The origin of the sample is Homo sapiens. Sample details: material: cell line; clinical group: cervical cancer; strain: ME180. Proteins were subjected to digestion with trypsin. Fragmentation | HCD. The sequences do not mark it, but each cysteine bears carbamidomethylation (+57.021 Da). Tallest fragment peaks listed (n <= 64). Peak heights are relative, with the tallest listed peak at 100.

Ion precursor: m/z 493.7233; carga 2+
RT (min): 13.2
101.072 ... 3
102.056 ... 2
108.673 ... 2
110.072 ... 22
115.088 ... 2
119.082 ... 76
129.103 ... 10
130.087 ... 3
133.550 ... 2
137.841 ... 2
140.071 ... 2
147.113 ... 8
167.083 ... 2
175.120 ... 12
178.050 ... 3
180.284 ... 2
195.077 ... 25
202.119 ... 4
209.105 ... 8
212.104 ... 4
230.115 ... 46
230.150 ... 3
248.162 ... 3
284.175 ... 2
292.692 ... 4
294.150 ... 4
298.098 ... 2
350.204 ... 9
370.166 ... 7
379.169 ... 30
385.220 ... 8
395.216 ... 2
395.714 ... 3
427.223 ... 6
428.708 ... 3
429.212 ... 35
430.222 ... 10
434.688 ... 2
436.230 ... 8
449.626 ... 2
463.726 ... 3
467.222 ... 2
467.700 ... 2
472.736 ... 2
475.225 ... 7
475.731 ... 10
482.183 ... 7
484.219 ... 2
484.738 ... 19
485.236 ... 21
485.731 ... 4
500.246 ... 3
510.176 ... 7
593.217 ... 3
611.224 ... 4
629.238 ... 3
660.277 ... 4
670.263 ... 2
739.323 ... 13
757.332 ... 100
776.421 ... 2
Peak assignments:
Q immonium	101.072
H immonium	110.072
y1-H2O	129.103
y1-NH3	130.087
y1	147.113
a2	202.119
b2-H2O	212.104
b2	230.115
y2-H2O	230.150
y2	248.162
y6-H2O^2+	370.166
y6^2+	379.169
y3	385.220
y7-NH3^2+	434.688
y4	500.246
int. PCDH	510.176
int. PCDHT	611.224
y5	660.277
y6-H2O	739.323
y6	757.332
Best candidate: TQPCDHTK (confidence 99%)
Mods: only the fixed ones
Precursor mass error: +3.4 ppm
Explained intensity: 47%
Species: Homo sapiens
Order not shown by the fragments: T1-Q2